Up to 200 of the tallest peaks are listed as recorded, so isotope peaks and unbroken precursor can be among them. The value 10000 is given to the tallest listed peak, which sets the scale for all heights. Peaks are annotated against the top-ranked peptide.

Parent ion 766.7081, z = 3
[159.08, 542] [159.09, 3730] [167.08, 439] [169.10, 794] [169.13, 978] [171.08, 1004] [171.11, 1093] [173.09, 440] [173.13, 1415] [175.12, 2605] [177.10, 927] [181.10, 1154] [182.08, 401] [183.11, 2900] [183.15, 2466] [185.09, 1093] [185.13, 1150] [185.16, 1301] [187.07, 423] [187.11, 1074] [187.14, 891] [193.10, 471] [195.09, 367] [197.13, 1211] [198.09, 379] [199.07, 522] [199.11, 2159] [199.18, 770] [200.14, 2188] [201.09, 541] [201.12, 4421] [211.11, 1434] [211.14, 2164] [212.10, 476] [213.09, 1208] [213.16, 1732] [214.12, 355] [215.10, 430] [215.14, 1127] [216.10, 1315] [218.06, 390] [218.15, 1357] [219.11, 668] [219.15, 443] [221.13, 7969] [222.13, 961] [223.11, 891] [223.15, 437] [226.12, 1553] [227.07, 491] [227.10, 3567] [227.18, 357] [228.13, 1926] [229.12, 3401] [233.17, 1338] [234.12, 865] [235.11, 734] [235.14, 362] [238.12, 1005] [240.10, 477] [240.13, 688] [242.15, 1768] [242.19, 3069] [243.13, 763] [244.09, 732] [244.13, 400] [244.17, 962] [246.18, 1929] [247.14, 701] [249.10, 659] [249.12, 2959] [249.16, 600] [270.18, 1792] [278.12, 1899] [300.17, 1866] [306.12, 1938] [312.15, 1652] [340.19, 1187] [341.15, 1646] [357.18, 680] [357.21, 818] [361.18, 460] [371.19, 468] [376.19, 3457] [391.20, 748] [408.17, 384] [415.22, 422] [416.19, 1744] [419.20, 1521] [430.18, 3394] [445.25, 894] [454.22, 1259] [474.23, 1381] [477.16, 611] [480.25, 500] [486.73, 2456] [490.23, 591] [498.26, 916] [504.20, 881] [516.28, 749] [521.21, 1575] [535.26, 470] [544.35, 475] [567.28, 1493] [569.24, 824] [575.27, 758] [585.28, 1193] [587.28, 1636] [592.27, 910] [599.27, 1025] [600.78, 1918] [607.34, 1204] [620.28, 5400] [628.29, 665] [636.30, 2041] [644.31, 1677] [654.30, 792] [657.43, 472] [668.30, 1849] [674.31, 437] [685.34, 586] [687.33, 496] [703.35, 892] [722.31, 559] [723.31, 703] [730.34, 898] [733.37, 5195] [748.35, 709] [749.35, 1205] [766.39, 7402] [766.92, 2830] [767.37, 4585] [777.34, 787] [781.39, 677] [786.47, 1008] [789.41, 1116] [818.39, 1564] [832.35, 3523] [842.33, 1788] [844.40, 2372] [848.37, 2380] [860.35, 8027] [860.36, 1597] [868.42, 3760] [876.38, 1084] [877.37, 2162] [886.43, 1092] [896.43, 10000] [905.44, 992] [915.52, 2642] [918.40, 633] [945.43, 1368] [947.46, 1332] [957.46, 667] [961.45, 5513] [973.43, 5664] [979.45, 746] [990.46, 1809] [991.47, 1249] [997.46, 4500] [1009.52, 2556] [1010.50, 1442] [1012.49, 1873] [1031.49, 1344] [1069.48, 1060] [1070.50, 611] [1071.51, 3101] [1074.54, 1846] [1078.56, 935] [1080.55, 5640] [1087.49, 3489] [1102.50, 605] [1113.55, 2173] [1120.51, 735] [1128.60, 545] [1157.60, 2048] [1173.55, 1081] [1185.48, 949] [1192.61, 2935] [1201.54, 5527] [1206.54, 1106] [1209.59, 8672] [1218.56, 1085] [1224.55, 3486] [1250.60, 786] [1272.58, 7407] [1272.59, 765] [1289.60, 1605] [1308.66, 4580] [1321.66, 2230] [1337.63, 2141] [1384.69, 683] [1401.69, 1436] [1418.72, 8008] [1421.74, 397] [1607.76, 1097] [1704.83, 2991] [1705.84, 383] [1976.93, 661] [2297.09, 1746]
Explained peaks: y1 +R 175.12 | y3 +GE 361.18 | y3^2+ 181.10 | y4 +C[Carbamidomethyl] 521.21 | y5 +V 620.28 | y6 +L 733.37 | y7 +Y 896.43 | y8 +L 1009.52 | y9 +A 1080.55 | y10 +E 1209.59 | y11 +V 1308.66 | y12 +L 1421.74 | b7 877.37 | b8 +L 990.46 | b10 +VE 1218.56 | b11 +A 1289.60 | b2-17 306.12 | b3-17 419.20 | b6-18 722.31 | b7-17 860.35 | b7-18^2+ 430.18 | b8-17 973.43 | b8-18^2+ 486.73 | b9-18 1071.51 | b10-17 1201.54 | b10-18^2+ 600.78 | b11-17 1272.58 | b11-18^2+ 636.30 | b12-18 1384.69 | b17-18 1976.93
Assignment: QH[Carbamidomethyl]LC[Carbamidomethyl]GSHLVEALYLVC[Carbamidomethyl]GER
ID confidence: moderate

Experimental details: The specimen is from Mus musculus. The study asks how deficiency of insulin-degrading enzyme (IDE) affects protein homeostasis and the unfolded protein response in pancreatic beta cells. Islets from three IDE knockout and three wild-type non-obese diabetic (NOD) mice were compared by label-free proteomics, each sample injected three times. Peptides were produced with trypsin as the protease. Data were collected on timsTOF. Peaks come from MaxQuant's processed lists, in which most multiply charged fragments are given as 1+.